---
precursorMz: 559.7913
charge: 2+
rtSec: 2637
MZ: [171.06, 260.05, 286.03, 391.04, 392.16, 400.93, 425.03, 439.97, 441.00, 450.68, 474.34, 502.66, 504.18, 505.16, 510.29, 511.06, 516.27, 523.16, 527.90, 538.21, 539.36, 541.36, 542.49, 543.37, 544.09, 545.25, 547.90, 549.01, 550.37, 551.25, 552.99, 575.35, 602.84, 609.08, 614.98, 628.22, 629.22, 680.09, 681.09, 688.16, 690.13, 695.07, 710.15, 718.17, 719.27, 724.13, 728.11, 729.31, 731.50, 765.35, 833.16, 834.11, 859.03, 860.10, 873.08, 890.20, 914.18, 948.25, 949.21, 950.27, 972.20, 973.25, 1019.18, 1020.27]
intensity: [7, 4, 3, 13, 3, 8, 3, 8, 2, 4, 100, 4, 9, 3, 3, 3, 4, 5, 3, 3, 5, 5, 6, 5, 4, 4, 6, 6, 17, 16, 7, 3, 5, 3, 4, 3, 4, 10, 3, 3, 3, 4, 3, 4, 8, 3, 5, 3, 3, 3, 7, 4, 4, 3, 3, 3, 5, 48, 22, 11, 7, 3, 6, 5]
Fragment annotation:
171.06  b2
260.05  y2
286.03  b3
391.04  y3
392.16  y3 isotope
400.93  b4
474.34  y8++
504.18  y4
505.16  y4 isotope
550.37  precursor-H2O++
614.98  b6
710.15  b7-H2O
718.17  y6
728.11  b7
833.16  y7
834.11  y7 isotope
859.03  b8
948.25  y8
949.21  y8 isotope
972.20  b9
973.25  b9 isotope
1019.18  y9
Peptide: VADDDVIMIK, fairly high, 85% / VADDDVLMIK, very low, 15%
Modified residues: none
Theoretical neutral mass: 1117.5689 Da
Precursor mass error: -0.8 ppm
Share of listed intensity explained: 59%
Residues the ladder does not order: D5-V6

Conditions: Protease: trypsin. MS/MS fragmentation: CID. Expect fragment mass errors of up to 0.5 m/z.